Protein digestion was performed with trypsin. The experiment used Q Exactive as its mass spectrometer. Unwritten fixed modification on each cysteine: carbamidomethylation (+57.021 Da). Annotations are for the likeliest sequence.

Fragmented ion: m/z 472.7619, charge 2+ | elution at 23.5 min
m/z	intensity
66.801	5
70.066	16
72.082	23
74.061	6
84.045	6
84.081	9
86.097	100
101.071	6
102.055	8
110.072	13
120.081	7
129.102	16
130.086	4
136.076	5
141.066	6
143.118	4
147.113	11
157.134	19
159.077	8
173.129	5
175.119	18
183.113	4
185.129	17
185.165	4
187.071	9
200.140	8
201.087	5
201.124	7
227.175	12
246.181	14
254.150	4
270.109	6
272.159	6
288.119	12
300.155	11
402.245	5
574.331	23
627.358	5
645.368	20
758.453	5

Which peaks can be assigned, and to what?
y1 +R = 175.119 | y3 +VQ = 402.245 | y5 +TA = 574.331 | y6 +A = 645.368 | y7 +L = 758.453 | b2 +AD = 187.071 | b3 +L = 300.155 | y6-H2O = 627.358 | a2 = 159.077 | a3 = 272.159 | internal LA-CO = 157.134 | internal LA = 185.129 | immonium V = 72.082 | immonium T = 74.061 | immonium Q-NH3 = 84.045 | immonium L/I = 86.097 | immonium Q = 101.071

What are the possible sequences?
{"ADLATAVQR": "99%"}